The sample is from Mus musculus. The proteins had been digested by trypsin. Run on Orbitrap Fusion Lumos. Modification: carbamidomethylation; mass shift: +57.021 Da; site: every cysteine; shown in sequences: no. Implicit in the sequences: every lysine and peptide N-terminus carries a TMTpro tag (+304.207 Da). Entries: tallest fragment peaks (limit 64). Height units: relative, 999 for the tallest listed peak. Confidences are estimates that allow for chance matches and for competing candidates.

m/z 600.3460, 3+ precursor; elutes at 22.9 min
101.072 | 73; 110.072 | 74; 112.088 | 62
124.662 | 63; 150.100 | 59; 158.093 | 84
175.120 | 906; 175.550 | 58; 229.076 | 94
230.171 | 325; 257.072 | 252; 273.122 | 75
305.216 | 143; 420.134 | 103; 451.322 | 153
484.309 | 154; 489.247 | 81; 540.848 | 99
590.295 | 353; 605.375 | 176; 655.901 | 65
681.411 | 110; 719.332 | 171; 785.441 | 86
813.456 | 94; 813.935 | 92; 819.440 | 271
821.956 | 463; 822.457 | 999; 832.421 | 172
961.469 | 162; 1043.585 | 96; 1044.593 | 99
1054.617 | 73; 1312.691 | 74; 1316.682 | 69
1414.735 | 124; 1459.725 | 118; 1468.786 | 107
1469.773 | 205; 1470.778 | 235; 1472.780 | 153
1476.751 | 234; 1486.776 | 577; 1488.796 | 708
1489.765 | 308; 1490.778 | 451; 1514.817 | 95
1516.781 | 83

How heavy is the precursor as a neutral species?
Computed: 1798.016 Da. Method: (m/z − 1.00728) × 3.

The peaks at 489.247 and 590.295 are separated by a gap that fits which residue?
The observed gap, 101.048, agrees with the residue mass of threonine (T), 101.048.

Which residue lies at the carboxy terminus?
R, arginine.

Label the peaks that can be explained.
175.120 is y1 +R, 489.247 is y4 +AQD, 590.295 is y5 +T, 719.332 is y6 +E, 832.421 is y7 +L, 961.469 is y8 +E, 484.309 is b3 2+ +TKE, 540.848 is b4 2+ +L, 605.375 is b5 2+ +E, 655.901 is b6 2+ +T, 158.093 is y1-NH3, 273.122 is y2-NH3, 101.072 is Q immonium, 112.088 is R-NH3 immonium, 305.216 is tag ion

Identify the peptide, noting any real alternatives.
TKELETAQDR
P(correct): 99%
Next best: none close

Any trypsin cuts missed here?
1, located after K2.

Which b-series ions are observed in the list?
b3, b4, b5 and b6.

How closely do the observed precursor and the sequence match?
That is an error of +4.4 ppm, since the calculated m/z is 600.3433.